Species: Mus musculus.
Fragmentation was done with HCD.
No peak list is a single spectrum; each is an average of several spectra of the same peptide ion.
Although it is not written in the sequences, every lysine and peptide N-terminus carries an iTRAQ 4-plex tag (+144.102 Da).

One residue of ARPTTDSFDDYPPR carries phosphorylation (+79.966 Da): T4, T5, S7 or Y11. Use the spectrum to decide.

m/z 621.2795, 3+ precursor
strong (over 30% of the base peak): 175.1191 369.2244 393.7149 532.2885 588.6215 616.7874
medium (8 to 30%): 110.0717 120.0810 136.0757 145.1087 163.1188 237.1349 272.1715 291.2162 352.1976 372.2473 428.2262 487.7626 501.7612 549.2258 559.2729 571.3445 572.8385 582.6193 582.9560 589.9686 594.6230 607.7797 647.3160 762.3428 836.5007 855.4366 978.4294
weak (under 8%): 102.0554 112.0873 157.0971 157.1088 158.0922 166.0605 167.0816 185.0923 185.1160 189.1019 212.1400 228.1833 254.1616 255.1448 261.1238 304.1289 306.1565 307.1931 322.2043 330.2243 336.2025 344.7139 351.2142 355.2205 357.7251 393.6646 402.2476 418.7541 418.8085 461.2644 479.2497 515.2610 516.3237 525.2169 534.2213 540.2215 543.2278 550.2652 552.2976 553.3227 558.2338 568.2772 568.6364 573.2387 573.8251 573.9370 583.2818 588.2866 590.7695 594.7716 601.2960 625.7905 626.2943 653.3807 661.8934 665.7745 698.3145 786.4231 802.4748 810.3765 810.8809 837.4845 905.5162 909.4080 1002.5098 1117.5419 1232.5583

Putting the modification on S7 matches b5^2 at 336.2025, b6^2 at 393.7149 and b6 at 786.4231; putting it on T5 does not. What is seen for b5^2 at 336.2025, b6^2 at 393.7149 and b6 at 786.4231 fits S7 and does not fit T4. The modification must be on S7, not on Y11, to fit y4 at 532.2885, y5 at 647.3160 and y6 at 762.3428. Modified at S7: ARPTTDS[Phospho]FDDYPPR.

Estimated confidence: secure
Peaks accounted for: 175.12 -> y1, 272.17 -> y2, 369.22 -> y3, 185.12 -> y3^2, 532.29 -> y4, 647.32 -> y5, 762.34 -> y6, 909.41 -> y7, 372.25 -> b2, 336.20 -> b5^2, 786.42 -> b6, 393.71 -> b6^2, 665.77 -> b10^2, 157.11 -> y1-H2O, 158.09 -> y1-NH3, 254.16 -> y2-H2O, 255.14 -> y2-NH3, 351.21 -> y3-H2O, 352.20 -> y3-NH3, 515.26 -> y4-NH3, 978.43 -> y8-H3PO4, 355.22 -> b2-NH3, 553.32 -> b4-NH3, 653.38 -> b5-H2O, 855.44 -> b7-H3PO4, 428.23 -> b7-H3PO4^2, 1002.51 -> b8-H3PO4, 501.76 -> b8-H3PO4^2, 1117.54 -> b9-H3PO4, 559.27 -> b9-H3PO4^2, 1232.56 -> b10-H3PO4, 616.79 -> b10-H3PO4^2, 698.31 -> b11-H3PO4^2, 588.62 -> precursor-H3PO4^3, 261.12 -> int(YP), 112.09 -> imm R-NH3, 120.08 -> imm F, 136.08 -> imm Y, 145.11 -> cleaved tag